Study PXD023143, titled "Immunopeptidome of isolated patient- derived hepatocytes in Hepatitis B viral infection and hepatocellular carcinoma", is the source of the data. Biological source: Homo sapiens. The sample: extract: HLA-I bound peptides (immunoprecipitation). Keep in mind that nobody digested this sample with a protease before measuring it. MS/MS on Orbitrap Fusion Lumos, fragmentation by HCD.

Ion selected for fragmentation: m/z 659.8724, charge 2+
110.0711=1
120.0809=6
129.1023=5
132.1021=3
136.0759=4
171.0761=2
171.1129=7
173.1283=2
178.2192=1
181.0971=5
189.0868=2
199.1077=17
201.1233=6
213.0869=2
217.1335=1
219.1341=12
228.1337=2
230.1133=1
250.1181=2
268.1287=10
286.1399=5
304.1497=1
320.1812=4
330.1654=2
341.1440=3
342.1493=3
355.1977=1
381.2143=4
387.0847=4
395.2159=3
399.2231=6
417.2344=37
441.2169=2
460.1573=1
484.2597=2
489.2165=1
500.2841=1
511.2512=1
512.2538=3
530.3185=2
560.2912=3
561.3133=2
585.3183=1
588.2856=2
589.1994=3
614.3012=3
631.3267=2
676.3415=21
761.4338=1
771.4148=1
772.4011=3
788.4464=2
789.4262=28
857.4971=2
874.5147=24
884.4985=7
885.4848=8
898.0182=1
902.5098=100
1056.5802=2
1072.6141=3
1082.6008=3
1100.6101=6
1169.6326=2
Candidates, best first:
1) QRYIDLLPTSL (prob. 0.80)
2) QRYIDLIPTSL (prob. 0.20)
Leucine and isoleucine cannot be told apart here.
Observed mass: 1317.730 Da
Ion assignments (top candidate): 132.1021 -> y1 | 136.0759 -> imm Y | 171.0761 -> internal-TS-H2O | 171.1129 -> internal-PT-CO | 181.0971 -> internal-PT-H2O | 189.0868 -> internal-TS | 199.1077 -> internal-PT | 201.1233 -> y2-H2O | 219.1341 -> y2 | 268.1287 -> internal-PTS-H2O | 286.1399 -> internal-PTS | 320.1812 -> y3 | 395.2159 -> b6²⁺ | 399.2231 -> y4-H2O | 417.2344 -> y4 | 500.2841 -> b8²⁺ | 530.3185 -> y5 | 561.3133 -> b4 | 585.3183 -> b10-H2O²⁺ | 676.3415 -> b5 | 761.4338 -> a6 | 771.4148 -> b6-H2O | 772.4011 -> b6-NH3 | 789.4262 -> b6 | 874.5147 -> a7 | 884.4985 -> b7-H2O | 885.4848 -> b7-NH3 | 902.5098 -> b7 | 1072.6141 -> a9 | 1082.6008 -> b9-H2O | 1100.6101 -> b9 | 1169.6326 -> b10-H2O